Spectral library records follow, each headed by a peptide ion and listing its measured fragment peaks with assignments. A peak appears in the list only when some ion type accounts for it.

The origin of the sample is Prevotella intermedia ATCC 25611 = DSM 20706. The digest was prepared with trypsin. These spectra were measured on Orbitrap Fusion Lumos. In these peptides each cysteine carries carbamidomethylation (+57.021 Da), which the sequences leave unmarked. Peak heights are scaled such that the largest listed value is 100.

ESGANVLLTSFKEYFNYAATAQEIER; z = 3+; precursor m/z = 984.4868
120.080[17] (F immonium)
136.075[24] (Y immonium)
175.119[45] (y1)
199.072[11] (b2-H2O)
243.109[13] (internal GAN)
276.169[17] (internal FK)
304.162[10] (y2)
327.130[16] (b4-H2O)
327.202[15] (internal NVL)
417.247[20] (y3)
441.174[35] (b5-H2O)
442.157[14] (b5-NH3)
540.242[65] (b6-H2O)
546.288[14] (y4)
558.254[24] (b6)
653.327[11] (b7-H2O)
674.347[29] (y5)
745.385[49] (y6)
846.434[55] (y7)
917.469[100] (y8)
988.508[95] (y9)
1084.520[15] (y18++)
1151.570[53] (y10)
1197.607[17] (y20++)
1265.615[45] (y11)
1412.685[48] (y12)
1575.755[33] (y13)
1704.792[22] (y14)
1705.787[26] (y14 M+1)
Match probability: 99%

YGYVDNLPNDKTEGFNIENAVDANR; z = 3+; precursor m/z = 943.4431
120.080[10] (F immonium)
136.075[100] (Y immonium)
175.118[17] (y1)
212.102[13] (internal PN)
221.092[21] (b2)
230.077[12] (internal DN)
327.129[15] (internal PND)
329.145[9] (internal VDN)
360.198[47] (y3)
384.155[34] (b3)
455.225[24] (internal PNDK)
475.225[22] (y4)
556.272[6] (internal PNDKT)
574.293[17] (y5)
598.249[8] (b5)
645.331[18] (y6)
685.312[7] (internal PNDKTE)
695.266[7] (b6-NH3)
742.342[13] (y7-NH3)
759.373[43] (y7)
808.353[6] (b7-NH3)
870.407[10] (y8-H2O)
871.395[8] (y8-NH3)
888.416[60] (y8)
993.966[8] (y18-NH3++)
1001.499[24] (y9)
1002.478[37] (y18++)
1115.541[22] (y10)
1173.552[8] (y21++)
1262.610[9] (y11)
1319.633[28] (y12)
1448.672[17] (y13)
1549.721[19] (y14)
Match probability: 99%